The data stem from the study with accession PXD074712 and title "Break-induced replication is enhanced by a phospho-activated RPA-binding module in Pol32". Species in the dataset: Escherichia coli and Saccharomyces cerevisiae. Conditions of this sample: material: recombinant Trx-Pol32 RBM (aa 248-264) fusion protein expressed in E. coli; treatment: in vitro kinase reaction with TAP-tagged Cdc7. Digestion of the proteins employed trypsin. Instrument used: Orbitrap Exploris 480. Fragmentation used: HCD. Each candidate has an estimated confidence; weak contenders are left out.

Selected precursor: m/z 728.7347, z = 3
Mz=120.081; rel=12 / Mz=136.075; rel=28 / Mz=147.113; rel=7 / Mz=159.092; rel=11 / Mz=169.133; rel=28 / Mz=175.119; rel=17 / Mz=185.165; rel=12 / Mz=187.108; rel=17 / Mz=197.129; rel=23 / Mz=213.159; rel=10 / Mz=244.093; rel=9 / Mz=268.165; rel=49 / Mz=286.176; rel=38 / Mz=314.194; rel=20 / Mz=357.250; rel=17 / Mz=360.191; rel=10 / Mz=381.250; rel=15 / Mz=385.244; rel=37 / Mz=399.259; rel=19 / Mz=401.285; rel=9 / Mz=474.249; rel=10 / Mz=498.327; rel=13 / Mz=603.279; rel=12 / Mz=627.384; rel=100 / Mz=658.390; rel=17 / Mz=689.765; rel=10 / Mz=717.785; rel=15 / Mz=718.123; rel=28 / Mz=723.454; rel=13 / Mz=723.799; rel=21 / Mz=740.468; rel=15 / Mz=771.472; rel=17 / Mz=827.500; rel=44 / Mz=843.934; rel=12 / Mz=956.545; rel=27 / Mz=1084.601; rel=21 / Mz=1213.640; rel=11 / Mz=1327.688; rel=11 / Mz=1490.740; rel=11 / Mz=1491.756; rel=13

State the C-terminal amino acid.
R (arginine).

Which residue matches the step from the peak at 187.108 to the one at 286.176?
The gap is 99.068, which matches valine (V), residue mass 99.068.

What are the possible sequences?
VSVVIPVYNEQESLPELIR
Match probability: 99%

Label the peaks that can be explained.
{"136.075": "imm. Y", "169.133": "int PV-CO", "175.119": "y1", "185.165": "int VI-CO", "187.108": "b2", "197.129": "int PV", "213.159": "int VI", "244.093": "int NE", "268.165": "b3-H2O", "286.176": "b3", "314.194": "y5++", "357.250": "a4", "360.191": "int PVY", "385.244": "b4", "399.259": "int SVVI", "401.285": "y3", "498.327": "b5", "603.279": "int PVYNE", "627.384": "y5", "740.468": "y6", "827.500": "y7", "843.934": "y14++", "956.545": "y8", "1084.601": "y9", "1213.640": "y10", "1327.688": "y11", "1490.740": "y12", "1491.756": "y12 isotope"}

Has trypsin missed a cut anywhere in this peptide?
No.

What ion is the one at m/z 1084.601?
Ion: y9. m/z: 1084.601. Corresponds to the last 9 residues (QESLPELIR), charge 1+.

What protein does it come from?
Undecaprenyl-phosphate 4-deoxy-4-formamido-L-arabinose transferase (arnC, Q8XDZ5, Escherichia coli), residues 10 to 28.

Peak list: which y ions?
y1, y3, y5, y6, y7, y8, y9, y10, y11, y12 and y14.